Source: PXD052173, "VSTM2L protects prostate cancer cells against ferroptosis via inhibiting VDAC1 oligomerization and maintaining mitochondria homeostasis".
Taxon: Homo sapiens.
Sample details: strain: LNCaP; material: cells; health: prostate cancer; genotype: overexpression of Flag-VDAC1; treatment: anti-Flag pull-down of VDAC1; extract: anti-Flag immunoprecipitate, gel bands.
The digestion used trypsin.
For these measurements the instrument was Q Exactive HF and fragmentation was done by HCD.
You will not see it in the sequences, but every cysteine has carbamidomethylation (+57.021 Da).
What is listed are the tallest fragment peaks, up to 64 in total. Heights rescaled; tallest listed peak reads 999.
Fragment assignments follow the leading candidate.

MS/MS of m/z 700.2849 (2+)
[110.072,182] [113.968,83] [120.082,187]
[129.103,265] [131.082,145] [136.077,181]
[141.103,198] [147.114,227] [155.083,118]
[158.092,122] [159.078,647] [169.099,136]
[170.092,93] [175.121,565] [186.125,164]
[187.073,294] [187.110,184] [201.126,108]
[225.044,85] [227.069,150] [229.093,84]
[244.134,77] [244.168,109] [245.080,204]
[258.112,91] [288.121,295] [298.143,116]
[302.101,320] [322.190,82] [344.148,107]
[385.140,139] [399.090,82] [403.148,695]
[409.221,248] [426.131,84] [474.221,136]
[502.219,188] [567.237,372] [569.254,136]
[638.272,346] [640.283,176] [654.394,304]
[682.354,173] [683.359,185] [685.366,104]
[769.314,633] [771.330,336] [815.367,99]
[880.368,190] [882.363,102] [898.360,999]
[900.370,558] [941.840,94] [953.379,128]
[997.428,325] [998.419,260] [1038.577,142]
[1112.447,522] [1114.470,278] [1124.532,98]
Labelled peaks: F immonium at 120.082, a2 at 131.082, y1-17 at 158.092, b2 at 159.078, y1 at 175.121, internal-GE at 187.073, internal-ED-18 at 227.069, internal-ED at 245.080, b3 at 288.121, internal-GED at 302.101, y2 at 322.190, internal-EDV at 344.148, b4-18 at 385.140, b4 at 403.148, y3 at 409.221, a5 at 474.221, b5 at 502.219, y4 at 569.254, y5 at 640.283, y6-18 at 769.314, y7 at 898.360, y8 at 997.428, y9 at 1112.447
Call: TGEDVE[-18.0106]M[+15.9949]ACSFR - leaning